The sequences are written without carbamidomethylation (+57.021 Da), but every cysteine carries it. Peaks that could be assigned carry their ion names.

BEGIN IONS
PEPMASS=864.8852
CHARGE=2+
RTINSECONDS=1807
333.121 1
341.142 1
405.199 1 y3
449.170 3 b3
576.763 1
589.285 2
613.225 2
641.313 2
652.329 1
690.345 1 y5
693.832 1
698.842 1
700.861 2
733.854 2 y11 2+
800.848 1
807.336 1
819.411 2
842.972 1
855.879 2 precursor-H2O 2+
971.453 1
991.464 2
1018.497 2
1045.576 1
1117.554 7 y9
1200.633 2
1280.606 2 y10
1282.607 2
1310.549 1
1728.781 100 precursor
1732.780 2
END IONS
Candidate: MMWYVAEQREEEK
Assignment confidence: strong
Precursor mass error: -5.1 ppm; From protein: Ferritin (SAMN05444388_109126, A0A1M5S586); Measured neutral mass: 1727.756 Da; Specificity: one end was not made by the enzyme; Order taken from the database: V5-Q8, R9-E10, E11-K13

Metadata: The sample was sourced from Flavobacterium johnsoniae. The protease used was trypsin. Recorded on timsTOF Pro.